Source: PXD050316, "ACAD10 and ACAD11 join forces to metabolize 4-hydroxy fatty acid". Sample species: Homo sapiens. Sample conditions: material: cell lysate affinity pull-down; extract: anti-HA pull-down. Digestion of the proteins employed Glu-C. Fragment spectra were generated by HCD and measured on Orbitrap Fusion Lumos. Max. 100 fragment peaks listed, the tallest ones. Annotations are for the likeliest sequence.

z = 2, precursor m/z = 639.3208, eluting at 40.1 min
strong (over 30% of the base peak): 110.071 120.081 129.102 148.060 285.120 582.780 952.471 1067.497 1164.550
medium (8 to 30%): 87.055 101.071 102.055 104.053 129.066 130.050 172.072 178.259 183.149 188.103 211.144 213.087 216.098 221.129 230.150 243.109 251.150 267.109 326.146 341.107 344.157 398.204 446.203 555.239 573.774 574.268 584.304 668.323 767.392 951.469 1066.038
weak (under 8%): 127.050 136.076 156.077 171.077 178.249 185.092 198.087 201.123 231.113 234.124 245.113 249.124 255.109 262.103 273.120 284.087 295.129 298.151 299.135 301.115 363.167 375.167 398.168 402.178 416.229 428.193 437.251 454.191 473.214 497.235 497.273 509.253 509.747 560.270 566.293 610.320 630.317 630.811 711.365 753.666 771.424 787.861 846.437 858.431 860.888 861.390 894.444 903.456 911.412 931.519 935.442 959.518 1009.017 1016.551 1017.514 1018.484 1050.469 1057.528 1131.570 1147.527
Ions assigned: -
Possible sequences: unassigned
Neutral mass: 1276.627 Da